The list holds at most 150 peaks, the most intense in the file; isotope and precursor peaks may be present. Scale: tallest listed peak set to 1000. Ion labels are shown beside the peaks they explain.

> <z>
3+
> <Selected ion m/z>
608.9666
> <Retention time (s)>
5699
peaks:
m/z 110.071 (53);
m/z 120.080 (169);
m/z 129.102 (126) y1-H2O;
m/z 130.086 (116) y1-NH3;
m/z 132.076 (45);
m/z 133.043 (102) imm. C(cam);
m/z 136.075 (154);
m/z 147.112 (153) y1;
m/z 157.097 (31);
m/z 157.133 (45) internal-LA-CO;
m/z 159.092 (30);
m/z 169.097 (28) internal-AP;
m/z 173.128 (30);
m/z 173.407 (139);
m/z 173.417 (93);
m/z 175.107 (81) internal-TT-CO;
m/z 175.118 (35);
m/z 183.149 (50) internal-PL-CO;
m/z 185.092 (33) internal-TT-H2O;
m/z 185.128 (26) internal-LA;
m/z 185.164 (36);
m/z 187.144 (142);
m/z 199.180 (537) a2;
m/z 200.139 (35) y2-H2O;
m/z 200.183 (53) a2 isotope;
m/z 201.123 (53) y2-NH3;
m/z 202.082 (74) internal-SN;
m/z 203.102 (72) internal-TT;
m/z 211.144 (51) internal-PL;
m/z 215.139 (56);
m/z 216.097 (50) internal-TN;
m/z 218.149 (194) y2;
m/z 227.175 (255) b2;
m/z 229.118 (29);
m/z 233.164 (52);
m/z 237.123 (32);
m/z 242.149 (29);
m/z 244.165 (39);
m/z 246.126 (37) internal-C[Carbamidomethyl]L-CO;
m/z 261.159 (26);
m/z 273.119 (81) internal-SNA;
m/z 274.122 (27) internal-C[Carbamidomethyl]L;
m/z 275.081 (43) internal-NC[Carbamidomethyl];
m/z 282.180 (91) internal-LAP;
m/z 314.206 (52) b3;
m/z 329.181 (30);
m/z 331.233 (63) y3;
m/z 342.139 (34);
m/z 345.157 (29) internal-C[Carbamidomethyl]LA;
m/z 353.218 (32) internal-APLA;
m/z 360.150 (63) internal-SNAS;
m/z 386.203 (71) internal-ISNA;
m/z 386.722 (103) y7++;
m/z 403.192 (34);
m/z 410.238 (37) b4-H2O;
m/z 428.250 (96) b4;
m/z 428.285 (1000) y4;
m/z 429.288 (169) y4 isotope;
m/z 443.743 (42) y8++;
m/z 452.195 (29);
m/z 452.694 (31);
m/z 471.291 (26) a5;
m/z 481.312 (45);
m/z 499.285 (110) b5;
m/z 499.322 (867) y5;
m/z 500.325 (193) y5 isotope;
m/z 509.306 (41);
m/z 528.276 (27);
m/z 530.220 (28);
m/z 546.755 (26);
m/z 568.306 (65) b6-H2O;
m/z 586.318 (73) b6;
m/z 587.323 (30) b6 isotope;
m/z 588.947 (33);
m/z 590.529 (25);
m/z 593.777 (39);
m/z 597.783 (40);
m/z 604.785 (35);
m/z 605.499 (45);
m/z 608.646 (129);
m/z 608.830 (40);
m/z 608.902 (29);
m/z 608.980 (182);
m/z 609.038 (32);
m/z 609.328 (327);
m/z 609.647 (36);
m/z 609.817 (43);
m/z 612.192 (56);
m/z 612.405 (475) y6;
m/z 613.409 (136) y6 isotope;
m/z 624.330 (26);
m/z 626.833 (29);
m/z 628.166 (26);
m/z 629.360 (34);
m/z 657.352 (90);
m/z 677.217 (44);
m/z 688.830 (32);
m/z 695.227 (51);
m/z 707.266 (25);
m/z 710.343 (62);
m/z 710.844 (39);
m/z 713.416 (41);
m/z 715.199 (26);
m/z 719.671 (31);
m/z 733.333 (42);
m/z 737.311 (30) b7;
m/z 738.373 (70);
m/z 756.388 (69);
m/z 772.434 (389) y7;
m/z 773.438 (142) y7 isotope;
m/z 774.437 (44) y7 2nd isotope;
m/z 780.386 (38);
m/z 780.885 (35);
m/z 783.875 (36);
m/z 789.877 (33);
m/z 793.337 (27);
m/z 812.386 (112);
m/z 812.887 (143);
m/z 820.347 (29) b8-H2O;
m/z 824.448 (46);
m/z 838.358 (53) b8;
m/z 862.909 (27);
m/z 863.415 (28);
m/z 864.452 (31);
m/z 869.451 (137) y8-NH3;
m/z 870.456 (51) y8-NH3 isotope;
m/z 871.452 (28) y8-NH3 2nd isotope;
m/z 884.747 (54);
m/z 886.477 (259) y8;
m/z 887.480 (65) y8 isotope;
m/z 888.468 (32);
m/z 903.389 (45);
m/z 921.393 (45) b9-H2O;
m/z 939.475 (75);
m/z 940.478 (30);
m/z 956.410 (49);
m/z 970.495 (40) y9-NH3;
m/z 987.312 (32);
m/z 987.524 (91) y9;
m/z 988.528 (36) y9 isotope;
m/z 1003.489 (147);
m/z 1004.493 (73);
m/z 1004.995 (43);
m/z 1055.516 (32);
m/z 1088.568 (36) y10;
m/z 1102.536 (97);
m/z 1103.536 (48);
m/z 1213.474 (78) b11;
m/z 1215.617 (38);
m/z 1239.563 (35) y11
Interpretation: IISNASC[Trioxidation]TTNC[Carbamidomethyl]LAPLAK 0.90
Calculated monoisotopic mass: 1823.8757 Da; Precursor mass error: +1.2 ppm; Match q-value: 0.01; Precursor neutral mass: 1823.878 Da; Residues whose order the peaks leave open: none

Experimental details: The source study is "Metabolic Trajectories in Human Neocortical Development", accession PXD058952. The biological material was derived from Homo sapiens. Proteolysis: trypsin. Spectra from Orbitrap Fusion, fragmentation method HCD.